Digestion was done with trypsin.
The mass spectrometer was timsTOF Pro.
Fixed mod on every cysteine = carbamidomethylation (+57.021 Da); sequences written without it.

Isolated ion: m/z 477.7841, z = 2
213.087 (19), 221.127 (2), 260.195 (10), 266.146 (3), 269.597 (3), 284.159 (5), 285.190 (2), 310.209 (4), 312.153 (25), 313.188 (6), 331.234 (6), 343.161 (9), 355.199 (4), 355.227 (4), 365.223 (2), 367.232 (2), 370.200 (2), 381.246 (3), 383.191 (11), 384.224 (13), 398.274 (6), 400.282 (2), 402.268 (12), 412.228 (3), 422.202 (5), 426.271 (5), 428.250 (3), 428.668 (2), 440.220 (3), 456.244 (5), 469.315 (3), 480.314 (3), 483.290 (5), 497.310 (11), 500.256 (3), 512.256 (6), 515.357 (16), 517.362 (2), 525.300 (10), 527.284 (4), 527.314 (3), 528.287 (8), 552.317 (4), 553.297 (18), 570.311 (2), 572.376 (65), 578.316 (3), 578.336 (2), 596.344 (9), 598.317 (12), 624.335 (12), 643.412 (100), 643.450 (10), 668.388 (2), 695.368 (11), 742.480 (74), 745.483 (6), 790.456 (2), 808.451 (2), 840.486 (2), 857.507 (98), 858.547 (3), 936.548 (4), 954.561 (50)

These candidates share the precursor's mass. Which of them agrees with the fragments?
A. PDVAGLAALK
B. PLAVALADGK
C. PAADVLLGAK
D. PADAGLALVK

A
b and y ion matches: 16 for A, 3 for B, 2 for C and 2 for D.

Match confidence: 0.99
Peak identities: 213.087: b2; 260.195: y2; 284.159: a3; 312.153: b3; 313.188: int. AGLA; 331.234: y3; 343.161: int. DVAG; 355.199: a4; 383.191: b4; 402.268: y4; 422.202: b5-H2O; 440.220: b5; 515.357: y5; 525.300: a6; 553.297: b6; 572.376: y6; 624.335: b7; 643.412: y7; 695.368: b8; 742.480: y8; 790.456: b9-H2O; 808.451: b9; 840.486: y9-NH3; 857.507: y9; 954.561: precursor